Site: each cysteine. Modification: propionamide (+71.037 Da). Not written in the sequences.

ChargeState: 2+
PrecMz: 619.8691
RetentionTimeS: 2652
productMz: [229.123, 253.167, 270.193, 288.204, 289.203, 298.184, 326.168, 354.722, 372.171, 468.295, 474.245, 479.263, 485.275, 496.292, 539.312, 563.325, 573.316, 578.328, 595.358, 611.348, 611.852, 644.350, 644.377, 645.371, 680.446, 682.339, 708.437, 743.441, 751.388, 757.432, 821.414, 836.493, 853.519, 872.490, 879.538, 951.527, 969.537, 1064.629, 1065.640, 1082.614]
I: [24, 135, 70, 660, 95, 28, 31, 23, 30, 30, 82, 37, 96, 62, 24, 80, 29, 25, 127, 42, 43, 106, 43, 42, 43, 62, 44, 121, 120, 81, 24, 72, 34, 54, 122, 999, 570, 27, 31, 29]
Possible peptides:
1) LRPEVLQDLR, 99%
Modified residues: none
Calculated monoisotopic mass: 1237.7143 Da
Precursor error: +7.6 ppm
Matched intensity: 80%
Backbone bonds with an ion: 9 of 9
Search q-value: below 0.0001
From protein: Hippocalcin-like protein 1 (HPCAL1, P37235)
Protein positions: 8-17
Organism: Homo sapiens
Residues the ladder does not order: none
Peak assignments: 951.527 b8, 288.204 y2, 969.537 y8, 253.167 b2-NH3, 595.358 b5, 743.441 y6, 485.275 y8^2, 563.325 y9^2, 836.493 b7, 270.193 b2, 496.292 b4, 682.339 internal-PEVLQD, 872.490 y7, 708.437 b6, 680.446 a6, 644.377 y5, 611.852 parent-NH3^2 M+1, 611.348 parent-NH3^2, 479.263 b4-NH3, 1065.640 b9 M+1, 468.295 a4, 298.184 b5^2, 1064.629 b9, 578.328 b5-NH3, 354.722 b6^2

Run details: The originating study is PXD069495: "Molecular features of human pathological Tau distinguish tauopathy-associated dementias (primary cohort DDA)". Material from Homo sapiens was analysed. Cleavage enzyme: trypsin. Mass spectrometer: timsTOF Pro.